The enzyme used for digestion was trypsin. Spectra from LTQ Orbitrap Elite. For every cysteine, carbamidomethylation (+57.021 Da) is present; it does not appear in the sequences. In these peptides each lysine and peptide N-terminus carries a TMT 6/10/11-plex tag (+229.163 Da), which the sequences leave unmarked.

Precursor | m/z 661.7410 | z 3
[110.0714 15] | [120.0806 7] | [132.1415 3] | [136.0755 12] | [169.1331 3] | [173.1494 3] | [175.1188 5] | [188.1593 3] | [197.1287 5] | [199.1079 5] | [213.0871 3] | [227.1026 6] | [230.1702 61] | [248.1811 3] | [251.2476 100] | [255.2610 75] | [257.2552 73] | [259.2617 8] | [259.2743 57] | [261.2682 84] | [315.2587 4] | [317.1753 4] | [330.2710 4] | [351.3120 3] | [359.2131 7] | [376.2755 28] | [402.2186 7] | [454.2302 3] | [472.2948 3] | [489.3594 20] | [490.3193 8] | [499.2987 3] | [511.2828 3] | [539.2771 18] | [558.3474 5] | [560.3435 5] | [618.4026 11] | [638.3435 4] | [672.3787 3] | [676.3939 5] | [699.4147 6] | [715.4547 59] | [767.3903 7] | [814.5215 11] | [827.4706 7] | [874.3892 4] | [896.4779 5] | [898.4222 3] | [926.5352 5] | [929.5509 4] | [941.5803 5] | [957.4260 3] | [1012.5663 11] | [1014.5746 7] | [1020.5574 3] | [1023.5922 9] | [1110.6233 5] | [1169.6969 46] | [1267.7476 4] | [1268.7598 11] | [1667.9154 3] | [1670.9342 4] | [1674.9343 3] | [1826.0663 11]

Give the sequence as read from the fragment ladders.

Precursor m/z = 661.7410, charge = 3+, neutral mass = 1982.201 Da.

Series: y; read from: C-terminus; start: water plus a proton (19.018):
y1 376.2755: +357.2577 = K(+229.16)
y2 489.3594: +113.0839 = L/I
y3 618.4026: +129.0432 = E
y4 715.4547: +97.0521 = P
y5 814.5215: +99.0668 = V
y6 929.5509: +115.0294 = D
y(n) 1267.7476: +338.1967 = an unresolved gap
From the last y ion up to MH+: 715.46 = possibly E + K(+229.16), after taking off the terminal +229.16 (order not shown)

b series, N-terminal residue first, counted from a proton (1.007):
b1 359.2131: +358.2058 = E with the terminal +229.16
b(n) 941.5803: +582.3672 = an unresolved gap
b(n) 1169.6969: +228.1166 = possibly D + L/I, or E + V (order not shown)
b(n) 1268.7598: +99.0629 = V

Given the precursor mass, the b ion at 359.2131 and the y ion at 1267.7476 break bonds that are 357.26 apart: K(+229.16)
Given the precursor mass, the b ion at 941.5803 and the y ion at 1267.7476 break bonds that are 225.11 apart: possibly P + Q (order not shown)
Given the precursor mass, the b ion at 941.5803 and the y ion at 929.5509 break bonds that are 113.08 apart: L/I

Together the steps give EK[225.11]LDVPELK, with each open stretch written as its mass. L stands for leucine or isoleucine, which have the same mass.

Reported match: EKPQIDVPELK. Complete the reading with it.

Gap 225.11 -> PQ (225.111)
Calculated mass 1982.202 Da; observed 1982.201 Da.

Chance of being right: 0.99
Peaks accounted for:
  230.17 cleaved tag
  359.21 b1
  376.28 y1
  454.23 internal PQID
  489.36 y2
  618.40 y3
  715.45 y4
  814.52 y5
  929.55 y6
  941.58 b4
  1169.70 b6
  1267.75 y9
  1268.76 b7